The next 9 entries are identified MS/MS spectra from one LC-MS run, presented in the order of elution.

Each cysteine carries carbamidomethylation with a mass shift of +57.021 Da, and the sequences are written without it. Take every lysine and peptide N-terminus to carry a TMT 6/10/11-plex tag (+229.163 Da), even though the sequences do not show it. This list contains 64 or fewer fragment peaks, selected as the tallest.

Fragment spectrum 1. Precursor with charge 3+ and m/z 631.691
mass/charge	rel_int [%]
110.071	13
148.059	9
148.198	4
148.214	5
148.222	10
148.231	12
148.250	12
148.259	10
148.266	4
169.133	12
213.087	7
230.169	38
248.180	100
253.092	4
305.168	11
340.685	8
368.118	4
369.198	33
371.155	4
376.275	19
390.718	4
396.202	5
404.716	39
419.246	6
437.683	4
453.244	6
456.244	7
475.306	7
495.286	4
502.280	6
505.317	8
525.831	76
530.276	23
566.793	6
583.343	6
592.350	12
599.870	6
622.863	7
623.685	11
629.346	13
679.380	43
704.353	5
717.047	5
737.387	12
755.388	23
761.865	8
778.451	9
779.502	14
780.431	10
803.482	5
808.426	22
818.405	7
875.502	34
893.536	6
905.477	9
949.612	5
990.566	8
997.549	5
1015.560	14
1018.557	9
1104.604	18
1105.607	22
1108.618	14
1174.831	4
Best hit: QHNAGAPLPVSSEK - 0.99
Monoisotopic mass: 1892.0522 Da
Intensity explained: 40%
Protein: Exocyst complex component Sec3 PIP2-binding N-terminal domain-containing protein (EXOC1, A0ABI7W1P4)
Position in protein: 588-601
Fragment annotation:
110.071 immonium H
230.169 intact tag
305.168 b3^2
340.685 b4^2
369.198 b5^2
376.275 y1
396.202 b6-NH3^2
404.716 b6^2
453.244 b7^2
495.286 b2
505.317 y2
592.350 y3
679.380 y4
737.387 b5
778.451 y5
780.431 a6
808.426 b6
875.502 y6
905.477 b7
990.566 a8
1018.557 b8

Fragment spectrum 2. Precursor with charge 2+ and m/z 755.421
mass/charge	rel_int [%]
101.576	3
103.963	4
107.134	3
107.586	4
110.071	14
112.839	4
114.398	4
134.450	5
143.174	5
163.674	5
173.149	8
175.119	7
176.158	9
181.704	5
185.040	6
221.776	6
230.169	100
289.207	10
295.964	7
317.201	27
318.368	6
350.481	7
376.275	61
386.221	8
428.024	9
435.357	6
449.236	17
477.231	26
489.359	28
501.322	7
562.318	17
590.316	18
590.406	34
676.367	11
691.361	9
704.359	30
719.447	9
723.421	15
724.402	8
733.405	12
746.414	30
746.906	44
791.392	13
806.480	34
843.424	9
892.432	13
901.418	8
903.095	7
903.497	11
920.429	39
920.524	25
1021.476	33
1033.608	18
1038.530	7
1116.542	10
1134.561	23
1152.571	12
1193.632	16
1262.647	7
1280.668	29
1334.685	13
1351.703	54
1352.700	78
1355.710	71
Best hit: SCLNSETLK - 0.99
Monoisotopic mass: 1508.8274 Da
Intensity explained: 59%
Protein: X-prolyl aminopeptidase 2 (XPNPEP2, A0ABI7W527)
Position in protein: 281-289
Fragment annotation:
230.169 intact tag
289.207 a1
317.201 b1
376.275 y1
449.236 a2
477.231 b2
489.359 y2
562.318 a3
590.316 b3
590.406 y3
676.367 a4
704.359 b4
719.447 y4
746.414 parent-H2O^2
746.906 parent-NH3^2
791.392 b5
806.480 y5
892.432 a6
903.497 y6-NH3
920.429 b6
920.524 y6
1021.476 b7
1033.608 y7
1116.542 b8-H2O
1134.561 b8
1193.632 y8

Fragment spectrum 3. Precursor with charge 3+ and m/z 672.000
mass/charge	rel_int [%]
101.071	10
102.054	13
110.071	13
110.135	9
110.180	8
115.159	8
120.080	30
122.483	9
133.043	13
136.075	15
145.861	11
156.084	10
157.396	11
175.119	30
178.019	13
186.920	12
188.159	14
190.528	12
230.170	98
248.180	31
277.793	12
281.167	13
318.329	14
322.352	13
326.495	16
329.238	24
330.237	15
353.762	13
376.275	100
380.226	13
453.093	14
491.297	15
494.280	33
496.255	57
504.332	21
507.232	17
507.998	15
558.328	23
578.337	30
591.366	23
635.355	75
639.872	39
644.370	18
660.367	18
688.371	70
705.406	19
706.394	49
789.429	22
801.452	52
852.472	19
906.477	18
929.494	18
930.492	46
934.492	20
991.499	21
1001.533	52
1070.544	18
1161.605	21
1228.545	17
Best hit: TVEEIEACM(+15.99)AGSDK - 0.98
Monoisotopic mass: 2012.9800 Da
Intensity explained: 45%
Protein: Xaa-Pro dipeptidase (PEPD, A0ABI7X4S9)
Position in protein: 523-536
Fragment annotation:
102.054 immonium E
133.043 immonium C(cam)
230.170 intact tag
376.275 y1
491.297 y2
507.232 y7^2
578.337 y3
635.355 y4
688.371 b4
706.394 y5
789.429 y6-CH4SO
801.452 b5
930.492 b6
1001.533 b7

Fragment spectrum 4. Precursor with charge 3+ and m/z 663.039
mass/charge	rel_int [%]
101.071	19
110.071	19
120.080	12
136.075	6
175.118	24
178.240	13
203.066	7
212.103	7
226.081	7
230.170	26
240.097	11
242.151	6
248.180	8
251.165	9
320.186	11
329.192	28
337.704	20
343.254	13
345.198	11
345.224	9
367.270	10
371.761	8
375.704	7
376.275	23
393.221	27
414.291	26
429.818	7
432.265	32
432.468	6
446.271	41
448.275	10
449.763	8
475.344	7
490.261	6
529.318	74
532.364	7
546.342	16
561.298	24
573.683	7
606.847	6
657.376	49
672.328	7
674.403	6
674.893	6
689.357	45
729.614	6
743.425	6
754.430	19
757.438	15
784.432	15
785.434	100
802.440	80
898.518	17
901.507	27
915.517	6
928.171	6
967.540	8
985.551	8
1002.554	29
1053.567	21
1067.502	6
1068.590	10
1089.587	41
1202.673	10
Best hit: LADQQLSTVIQDTAVR - 0.99
Monoisotopic mass: 1986.0949 Da
Intensity explained: 62%
Protein: sn-1-specific diacylglycerol lipase ABHD11 (ABHD11, A0ABI8A0M6)
Position in protein: 269-284
Fragment annotation:
101.071 immonium Q
175.118 y1
230.170 intact tag
242.151 int(QL)
343.254 b1
345.224 y3
414.291 b2
446.271 y4
529.318 b3
561.298 y5
657.376 b4
672.328 y6-NH3
689.357 y6
757.438 a5
784.432 y7-H2O
785.434 b5
802.440 y7
898.518 b6
901.507 y8
967.540 b7-H2O
985.551 b7
1002.554 y9
1068.590 b8-H2O
1089.587 y10
1202.673 y11

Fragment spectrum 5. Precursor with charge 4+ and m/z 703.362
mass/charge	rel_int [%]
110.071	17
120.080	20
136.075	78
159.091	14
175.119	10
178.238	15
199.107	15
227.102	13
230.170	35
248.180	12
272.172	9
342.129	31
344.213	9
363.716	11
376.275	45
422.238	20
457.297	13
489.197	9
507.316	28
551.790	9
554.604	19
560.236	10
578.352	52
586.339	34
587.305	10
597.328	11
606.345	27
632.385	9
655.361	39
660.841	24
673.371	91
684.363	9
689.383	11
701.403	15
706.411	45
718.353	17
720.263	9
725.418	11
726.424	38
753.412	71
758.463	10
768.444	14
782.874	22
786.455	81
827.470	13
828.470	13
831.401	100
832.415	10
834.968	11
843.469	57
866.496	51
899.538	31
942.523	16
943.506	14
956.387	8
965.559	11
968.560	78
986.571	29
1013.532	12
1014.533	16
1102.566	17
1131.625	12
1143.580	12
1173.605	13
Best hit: NLESLLSYPEDFACVHQAMK - 0.99
Monoisotopic mass: 2809.4185 Da
Intensity explained: 72%
Protein: Serpin domain-containing protein (SERPING1, A0ABI7Y7Z6)
Position in protein: 204-223
Fragment annotation:
110.071 immonium H
120.080 immonium F
136.075 immonium Y
199.107 int(PE-CO)
227.102 int(PE)
230.170 intact tag
342.129 int(PED)
344.213 b1
376.275 y1
422.238 y5^2
457.297 b2
489.197 int(PEDF)
507.316 y2
551.790 y7^2
554.604 y12^3
560.236 int(PEDFA)
578.352 y3
586.339 b3
587.305 y8^2
655.361 b4-H2O
660.841 y9^2
673.371 b4
689.383 y4-NH3
706.411 y4
718.353 y10^2
720.263 int(PEDFAC)
758.463 a5
768.444 b5-H2O
782.874 y11^2
786.455 b5
831.401 y12^2
843.469 y5
899.538 b6
968.560 b7-H2O
986.571 b7
1102.566 y7
1131.625 b8-H2O
1173.605 y8
Probable co-eluting peptide: AFTGFIVEADTPGVQIGR (3+), giving y1 175.119, b4 606.345, y7 726.424, b5 753.412, y8 827.470, b6 866.496, b7 965.559, y10 1013.532

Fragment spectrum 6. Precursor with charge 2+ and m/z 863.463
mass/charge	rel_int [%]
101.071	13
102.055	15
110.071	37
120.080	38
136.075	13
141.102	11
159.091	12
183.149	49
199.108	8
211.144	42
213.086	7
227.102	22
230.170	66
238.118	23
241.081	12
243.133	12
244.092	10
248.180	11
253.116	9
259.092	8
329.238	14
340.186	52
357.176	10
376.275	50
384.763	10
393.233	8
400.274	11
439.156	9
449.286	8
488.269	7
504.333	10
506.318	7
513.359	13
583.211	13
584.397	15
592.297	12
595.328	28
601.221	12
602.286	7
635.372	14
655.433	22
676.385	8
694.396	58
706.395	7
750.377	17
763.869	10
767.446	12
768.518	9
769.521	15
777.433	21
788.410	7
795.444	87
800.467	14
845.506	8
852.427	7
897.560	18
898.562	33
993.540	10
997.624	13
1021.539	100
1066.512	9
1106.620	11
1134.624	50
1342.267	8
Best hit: YTTVTPELPIEFS - 0.99
Monoisotopic mass: 1724.9076 Da
Intensity explained: 46%
Protein: Transmembrane protein 135 (ANO1, A0ABI7Y8D8)
Position in protein: 613-625
Fragment annotation:
102.055 immonium E
120.080 immonium F
136.075 immonium Y
230.170 intact tag
253.116 y2
340.186 int(PEL)
393.233 b1
592.297 y5
595.328 b3
676.385 b4-H2O
694.396 b4
767.446 a5
777.433 b5-H2O
795.444 b5
993.540 a7
1021.539 b7
1134.624 b8

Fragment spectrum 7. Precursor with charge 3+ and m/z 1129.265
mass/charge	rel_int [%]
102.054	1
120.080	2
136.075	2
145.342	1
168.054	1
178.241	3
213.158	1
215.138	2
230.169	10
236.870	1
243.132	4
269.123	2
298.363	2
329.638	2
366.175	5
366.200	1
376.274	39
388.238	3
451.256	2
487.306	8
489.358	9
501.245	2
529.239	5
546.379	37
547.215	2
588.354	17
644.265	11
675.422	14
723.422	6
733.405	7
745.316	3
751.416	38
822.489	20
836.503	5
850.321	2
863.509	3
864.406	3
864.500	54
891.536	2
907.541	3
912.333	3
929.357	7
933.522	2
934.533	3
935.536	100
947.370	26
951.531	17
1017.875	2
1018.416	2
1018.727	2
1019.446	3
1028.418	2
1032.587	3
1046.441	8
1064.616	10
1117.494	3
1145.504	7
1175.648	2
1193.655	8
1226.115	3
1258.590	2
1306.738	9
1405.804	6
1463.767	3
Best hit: GTVTYIAPPGNYDTSDVVLELEFEGIK - 0.99
Monoisotopic mass: 3384.7746 Da
Intensity explained: 83%
Protein: V-type proton ATPase catalytic subunit A (ATP6V1A, A0ABI7XGE4)
Position in protein: 175-201
Fragment annotation:
102.054 immonium E
120.080 immonium F
136.075 immonium Y
213.158 int(VL)
215.138 int(LE-CO)
230.169 intact tag
243.132 int(LE)
269.123 int(PGN)
366.175 int(PPGN)
376.274 y1
388.238 b2
487.306 b3
489.358 y2
529.239 int(PPGNY)
546.379 y3
547.215 int(PGNYD)
588.354 b4
644.265 int(PPGNYD)
675.422 y4
723.422 a5
733.405 b5-H2O
751.416 b5
822.489 y5
836.503 a6
864.500 b6
907.541 a7
933.522 y6-H2O
935.536 b7
951.531 y6
1032.587 b8
1064.616 y7
1175.648 y8-H2O
1193.655 y8
1226.115 y20^2
1306.738 y9
1405.804 y10
1463.767 b12

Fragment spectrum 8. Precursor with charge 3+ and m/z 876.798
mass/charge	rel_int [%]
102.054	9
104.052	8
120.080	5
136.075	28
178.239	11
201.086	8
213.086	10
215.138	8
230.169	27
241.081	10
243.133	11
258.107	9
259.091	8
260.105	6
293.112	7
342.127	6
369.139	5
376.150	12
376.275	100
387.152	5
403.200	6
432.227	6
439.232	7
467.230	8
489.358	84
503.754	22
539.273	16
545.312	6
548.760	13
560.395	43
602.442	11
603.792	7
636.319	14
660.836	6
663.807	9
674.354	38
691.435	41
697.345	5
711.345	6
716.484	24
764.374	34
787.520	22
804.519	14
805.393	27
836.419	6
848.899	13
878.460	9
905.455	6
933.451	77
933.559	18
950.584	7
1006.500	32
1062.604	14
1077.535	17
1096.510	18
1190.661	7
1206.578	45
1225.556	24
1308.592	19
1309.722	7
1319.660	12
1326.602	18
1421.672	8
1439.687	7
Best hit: YQDQLEAEIEETYANLIK - 0.99
Monoisotopic mass: 2627.3736 Da
Intensity explained: 48%
Protein: GB1/RHD3-type G domain-containing protein (ATL2, A0ABI7XFV2)
Position in protein: 444-461
Fragment annotation:
102.054 immonium E
136.075 immonium Y
201.086 int(EA)
215.138 int(LE-CO)
230.169 intact tag
241.081 int(EE-H2O)
243.133 int(LE)
259.091 int(EE)
376.275 y1
489.358 y2
602.442 y3
636.319 b3
716.484 y4
764.374 b4
787.520 y5
933.559 y6-NH3
950.584 y6
1006.500 b6
1077.535 b7
1206.578 b8
1309.722 y9
1319.660 b9

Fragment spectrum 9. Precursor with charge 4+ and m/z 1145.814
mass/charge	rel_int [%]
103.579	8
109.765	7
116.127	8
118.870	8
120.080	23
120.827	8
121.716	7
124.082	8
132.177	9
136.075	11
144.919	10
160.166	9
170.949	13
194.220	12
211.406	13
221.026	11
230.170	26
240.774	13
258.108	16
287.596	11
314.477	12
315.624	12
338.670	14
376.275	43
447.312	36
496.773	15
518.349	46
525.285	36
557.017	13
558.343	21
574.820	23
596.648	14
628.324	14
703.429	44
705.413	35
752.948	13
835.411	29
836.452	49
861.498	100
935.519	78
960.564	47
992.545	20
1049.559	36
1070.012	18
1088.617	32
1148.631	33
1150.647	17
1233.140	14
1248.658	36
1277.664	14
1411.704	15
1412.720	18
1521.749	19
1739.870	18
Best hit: NLTFMVGGVEDEFAAAQELLGCMGSNVVYCGAVGTGQAAK - 0.90
Monoisotopic mass: 4579.2261 Da
Intensity explained: 64%
Protein: 3-hydroxyisobutyrate dehydrogenase (HIBADH, A0ABI7XB76)
Position in protein: 170-209
Fragment annotation:
120.080 immonium F
136.075 immonium Y
230.170 intact tag
258.108 int(QE)
376.275 y1
447.312 y2
518.349 y3
558.343 b3
703.429 y5
705.413 b4
836.452 b5
861.498 y7
935.519 b6
960.564 y8
992.545 b7
1049.559 b8
1088.617 y10
1148.631 b9
1248.658 y11
1277.664 b10
1411.704 y12
1521.749 b12

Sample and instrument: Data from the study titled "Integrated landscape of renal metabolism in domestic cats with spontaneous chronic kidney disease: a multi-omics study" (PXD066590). Organism: Felis catus. Sample conditions: material: kidney cortex. The peptides result from digestion with trypsin. Instrument for these spectra: Orbitrap Fusion Lumos.